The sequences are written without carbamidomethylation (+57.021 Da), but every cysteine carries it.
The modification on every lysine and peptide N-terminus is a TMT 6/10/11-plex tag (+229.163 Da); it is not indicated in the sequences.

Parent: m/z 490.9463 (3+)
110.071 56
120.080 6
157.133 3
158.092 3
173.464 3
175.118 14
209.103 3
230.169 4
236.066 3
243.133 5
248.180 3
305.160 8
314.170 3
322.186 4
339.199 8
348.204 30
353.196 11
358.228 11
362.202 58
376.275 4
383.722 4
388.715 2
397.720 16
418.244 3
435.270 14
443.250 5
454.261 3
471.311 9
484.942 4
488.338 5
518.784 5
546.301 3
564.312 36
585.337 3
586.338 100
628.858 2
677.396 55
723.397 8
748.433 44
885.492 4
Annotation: y(1) +R 175.118, y(2) +F 322.186, y(3) +L 435.270, y(4) +E 564.312, y(5) +I 677.396, y(5)++ 339.199, y(6) +A 748.433, y(7) +H 885.492, y(7)++ 443.250, b(1) +Q 358.228, b(2) +L 471.311, b(3) +D 586.338, b(4) +H 723.397, b(4)++ 362.202, b(5)++ +A 397.720, b(6)++ +I 454.261, b(7)++ +E 518.784, y(1)-NH3 158.092, y(2)-NH3 305.160, y(3)-NH3 418.244, y(4)-H2O 546.301, b(4)-H2O++ 353.196, b(5)-H2O++ 388.715, parent-H2O+++ 484.942, int(HA) 209.103, int(IE) 243.133, int(AIE) 314.170, imm H 110.071, imm F 120.080, cleaved tag 230.169
Peptide: QLDHAIELFR (prob. 99%)
Elemental formula: C64[13C]4H108N17[15N]O18 | Theoretical neutral mass: 1469.8194 Da | Error: -1.5 ppm | Intensity explained: 89% | Protein's organism: Chaetomium thermophilum | Neutral mass: 1469.817 Da

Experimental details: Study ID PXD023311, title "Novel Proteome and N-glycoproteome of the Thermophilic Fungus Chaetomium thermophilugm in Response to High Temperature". Derived from Thermochaetoides thermophila. The sample: strain: CGMCC 3.17990; material: mycelium; medium: CCM medium; time: 3 days growth; temperature: 30, 50 and 55 °C mixed in one TMT set; fraction: 7. The digestion used trypsin. MS instrument: Q Exactive Plus | fragmentation: HCD.